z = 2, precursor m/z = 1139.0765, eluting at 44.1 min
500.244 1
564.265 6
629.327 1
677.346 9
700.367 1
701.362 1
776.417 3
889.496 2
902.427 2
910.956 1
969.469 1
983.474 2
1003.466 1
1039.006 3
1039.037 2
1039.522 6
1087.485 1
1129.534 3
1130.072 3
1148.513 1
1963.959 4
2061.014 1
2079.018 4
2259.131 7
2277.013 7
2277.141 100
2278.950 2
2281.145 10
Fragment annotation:
| m/z | ion |
|---|---|
| 564.265 | y5 |
| 677.346 | y6 |
| 776.417 | y7 |
| 889.496 | y8 |
| 1963.959 | y20 |
| 1039.037 | y21 2+ |
| 629.327 | b7 |
| 700.367 | b8 |
| 902.427 | b10 |
| 1003.466 | b11 |
| 1087.485 | b12-NH3 |
| 1130.072 | prec-H2O 2+ |
Peptide call: TVIGSNGASDTTNGILVLSDTNK
Confidence in the match: very likely, 90%
Modifications: none
Chemical formula: C94H161N27O38
Theoretical neutral mass: 2276.1496 Da
Precursor mass error: -4.9 ppm
Share of listed intensity explained: 20%
Cleavages seen: 10 of 22
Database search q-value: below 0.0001
Neutral mass: 2276.138 Da

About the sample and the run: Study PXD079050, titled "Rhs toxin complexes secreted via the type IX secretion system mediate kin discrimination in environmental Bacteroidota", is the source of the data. The analysed material came from Chryseobacterium nematophagum. The sample: material: culture supernatant (secreted proteins); genotype: wild type; time: overnight culture; extract: TCA precipitation. Protease for the digest: trypsin. The spectra were recorded on timsTOF HT.